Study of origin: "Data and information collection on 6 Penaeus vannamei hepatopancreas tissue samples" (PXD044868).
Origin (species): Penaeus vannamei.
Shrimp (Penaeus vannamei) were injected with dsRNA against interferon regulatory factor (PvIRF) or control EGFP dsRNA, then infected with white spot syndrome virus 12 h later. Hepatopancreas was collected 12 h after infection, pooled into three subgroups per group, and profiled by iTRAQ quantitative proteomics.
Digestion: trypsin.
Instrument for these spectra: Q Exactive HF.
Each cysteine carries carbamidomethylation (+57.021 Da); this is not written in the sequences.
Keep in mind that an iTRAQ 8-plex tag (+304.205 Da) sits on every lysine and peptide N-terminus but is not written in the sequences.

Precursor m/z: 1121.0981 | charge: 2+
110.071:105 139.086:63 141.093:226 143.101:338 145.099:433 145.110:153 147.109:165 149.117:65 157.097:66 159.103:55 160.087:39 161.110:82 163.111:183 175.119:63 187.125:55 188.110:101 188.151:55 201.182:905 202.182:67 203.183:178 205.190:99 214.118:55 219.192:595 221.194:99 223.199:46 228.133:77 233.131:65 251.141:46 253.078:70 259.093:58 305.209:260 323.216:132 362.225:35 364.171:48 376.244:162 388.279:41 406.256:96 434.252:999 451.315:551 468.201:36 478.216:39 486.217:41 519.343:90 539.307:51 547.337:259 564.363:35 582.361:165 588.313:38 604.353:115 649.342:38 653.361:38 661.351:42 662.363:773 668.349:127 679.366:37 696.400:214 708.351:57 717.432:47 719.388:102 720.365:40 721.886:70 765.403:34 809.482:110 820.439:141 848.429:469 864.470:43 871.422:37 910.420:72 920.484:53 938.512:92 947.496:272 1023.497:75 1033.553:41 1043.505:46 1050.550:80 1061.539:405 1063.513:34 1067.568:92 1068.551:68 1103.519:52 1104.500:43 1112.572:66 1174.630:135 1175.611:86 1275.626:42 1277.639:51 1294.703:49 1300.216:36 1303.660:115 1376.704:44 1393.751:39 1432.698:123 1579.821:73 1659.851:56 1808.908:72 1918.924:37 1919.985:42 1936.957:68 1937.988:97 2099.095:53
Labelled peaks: {"y1+": 451.315, "y2+": 582.361, "y3+": 696.400, "y4+": 809.482, "y5+": 938.512, "y6+": 1067.568, "y8+": 1294.703, "y9+": 1393.751, "y11+": 1579.821, "b1+": 434.252, "b2+": 547.337, "b3+": 662.363, "b4+": 719.388, "b5+": 848.429, "b6+": 947.496, "b7+": 1061.539, "b8+": 1174.630, "b9+": 1303.660, "b10+": 1432.698, "b12+": 1659.851, "y3-NH3+": 679.366, "y6-NH3+": 1050.550, "a1+": 406.256, "a2+": 519.343, "precursor-NH3++": 1112.572, "VN internal": 214.118, "NI internal": 228.133, "EE internal": 259.093, "NIEE internal": 486.217, "cleaved tag": 305.209}
Call: ELDGEVNIEELNMK (secure, 99%)
Modified residues: only the fixed ones
Elemental formula: C82[13C]14H161N23[15N]2O33S
Bonds covered: 13 of 13
Species: Penaeus vannamei
Neutral mass: 2240.182 Da
Order taken from the database: none